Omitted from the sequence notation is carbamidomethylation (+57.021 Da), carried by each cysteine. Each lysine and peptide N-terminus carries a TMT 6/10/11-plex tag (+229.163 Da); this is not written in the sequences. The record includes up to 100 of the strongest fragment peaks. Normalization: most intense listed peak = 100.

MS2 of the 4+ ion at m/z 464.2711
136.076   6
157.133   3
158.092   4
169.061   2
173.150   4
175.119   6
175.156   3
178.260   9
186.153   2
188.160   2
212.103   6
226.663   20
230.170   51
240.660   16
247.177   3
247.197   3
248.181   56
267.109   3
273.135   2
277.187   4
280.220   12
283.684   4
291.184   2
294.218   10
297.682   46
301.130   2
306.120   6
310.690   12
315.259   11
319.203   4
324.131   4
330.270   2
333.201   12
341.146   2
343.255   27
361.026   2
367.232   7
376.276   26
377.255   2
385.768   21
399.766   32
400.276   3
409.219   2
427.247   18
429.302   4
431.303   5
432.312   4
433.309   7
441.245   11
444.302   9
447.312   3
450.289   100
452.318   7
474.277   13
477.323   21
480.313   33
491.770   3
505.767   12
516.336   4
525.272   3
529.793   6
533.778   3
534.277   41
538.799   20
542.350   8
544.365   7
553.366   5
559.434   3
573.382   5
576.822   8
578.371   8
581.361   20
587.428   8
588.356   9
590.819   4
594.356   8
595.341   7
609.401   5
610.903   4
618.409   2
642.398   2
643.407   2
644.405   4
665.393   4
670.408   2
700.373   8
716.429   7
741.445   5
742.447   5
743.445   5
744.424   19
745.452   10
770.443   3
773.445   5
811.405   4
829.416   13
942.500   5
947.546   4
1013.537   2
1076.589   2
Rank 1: KSTDADLAMSK
Conf.: probable
Modified residues: only the fixed ones; Elemental formula: C71[13C]12H143N16[15N]3O25S; Calculated mass: 1853.0537 Da; Bonds covered: 6 of 10; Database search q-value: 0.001; Source protein: Bridging integrator 3 (Bin3, A0A9J7HFG0); Residues whose order the peaks leave open: T3-D6, M9-S10
Annotated peaks:
230.170: intact tag
294.218: b1²⁺
297.682: y3²⁺
333.201: y4²⁺
376.276: y1
529.793: b6-H2O²⁺
538.799: b6²⁺
559.434: a1
587.428: b1
590.819: y9²⁺
594.356: y3
595.341: b7²⁺
665.393: y4
1076.589: b6

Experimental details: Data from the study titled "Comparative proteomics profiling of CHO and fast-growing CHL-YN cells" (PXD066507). Species: Cricetulus griseus. The sample: tmt channels: CHO-K1-IgG cells, CHL-YN-IgG cells, lung tissue (triplicates); fraction: 12. Digestion protease: trypsin. MS instrument: Orbitrap Fusion Lumos | fragmentation: HCD.